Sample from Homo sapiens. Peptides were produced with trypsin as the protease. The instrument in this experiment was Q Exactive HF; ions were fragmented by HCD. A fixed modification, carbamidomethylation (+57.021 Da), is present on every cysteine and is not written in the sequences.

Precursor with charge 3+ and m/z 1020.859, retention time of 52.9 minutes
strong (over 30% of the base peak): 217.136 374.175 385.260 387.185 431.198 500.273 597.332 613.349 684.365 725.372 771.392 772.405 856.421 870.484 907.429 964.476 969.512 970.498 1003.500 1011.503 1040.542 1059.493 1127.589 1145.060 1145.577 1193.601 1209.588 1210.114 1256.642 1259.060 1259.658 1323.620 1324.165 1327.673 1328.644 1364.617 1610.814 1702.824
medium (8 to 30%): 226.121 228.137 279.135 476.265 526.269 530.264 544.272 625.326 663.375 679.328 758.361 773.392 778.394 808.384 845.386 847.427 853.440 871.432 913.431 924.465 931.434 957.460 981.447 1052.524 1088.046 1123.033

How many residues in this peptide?
A total of 29 residues.

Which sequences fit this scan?
IGPFEVENALNEHPSVAESAVVSSPDPIR, 0.99

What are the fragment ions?
385.260 = y3, 387.185 = int SVAE, 476.265 = y9-H2O++, 500.273 = y4, 526.269 = b5-H2O, 544.272 = b5, 597.332 = y5, 625.326 = b6-H2O, 684.365 = y6, 771.392 = y7, 853.440 = y8-NH3, 870.484 = y8, 957.460 = b9, 969.512 = y9, 1052.524 = y20++, 1088.046 = y21++, 1127.589 = y11, 1145.060 = y22++, 1145.577 = b22++, 1209.588 = y23++, 1256.642 = y12, 1323.620 = y25++, 1327.673 = y13, 1610.814 = y16